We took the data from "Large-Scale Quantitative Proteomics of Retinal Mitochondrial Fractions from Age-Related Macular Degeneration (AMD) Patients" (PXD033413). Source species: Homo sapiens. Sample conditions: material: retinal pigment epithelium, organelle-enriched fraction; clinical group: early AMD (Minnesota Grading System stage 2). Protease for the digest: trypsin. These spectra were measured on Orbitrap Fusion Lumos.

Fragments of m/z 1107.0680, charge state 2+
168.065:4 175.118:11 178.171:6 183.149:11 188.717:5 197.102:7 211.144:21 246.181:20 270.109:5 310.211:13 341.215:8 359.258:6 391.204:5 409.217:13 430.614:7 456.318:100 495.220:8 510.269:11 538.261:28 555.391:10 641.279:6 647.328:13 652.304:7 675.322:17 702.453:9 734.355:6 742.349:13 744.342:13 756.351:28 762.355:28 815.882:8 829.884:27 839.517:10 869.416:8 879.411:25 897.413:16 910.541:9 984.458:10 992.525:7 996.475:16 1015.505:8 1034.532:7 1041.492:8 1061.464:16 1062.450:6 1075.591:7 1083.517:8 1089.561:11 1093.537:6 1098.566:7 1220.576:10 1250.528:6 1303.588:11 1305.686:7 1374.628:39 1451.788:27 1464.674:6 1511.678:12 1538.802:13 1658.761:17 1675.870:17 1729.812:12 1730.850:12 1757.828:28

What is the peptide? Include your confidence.
AISHEHSPSDLEAHFVPLVK
Match probability: 0.99
Lower-ranked matches: none

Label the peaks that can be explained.
246.18 y2+
456.32 y4+
555.39 y5+
702.45 y6+
839.52 y7+
910.54 y8+
1451.79 y13+
1538.80 y14+
1675.87 y15+
409.22 b4+
538.26 b5+
675.32 b6+
762.36 b7+
1061.46 b10+
1303.59 b12+
652.30 b12++
1374.63 b13+
1511.68 b14+
756.35 b14++
1658.76 b15+
829.88 b15++
1757.83 b16+
879.41 b16++
391.20 b4-H2O+
744.34 b7-H2O+
510.27 a5+
647.33 a6+
734.36 a7+
1098.57 prec-NH3++
183.15 int(PL-CO)
211.14 int(PL)
310.21 int(VPL)

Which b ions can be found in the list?
b4, b5, b6, b7, b10, b12, b13, b14, b15 and b16.

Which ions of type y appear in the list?
y2, y4, y5, y6, y7, y8, y13, y14 and y15.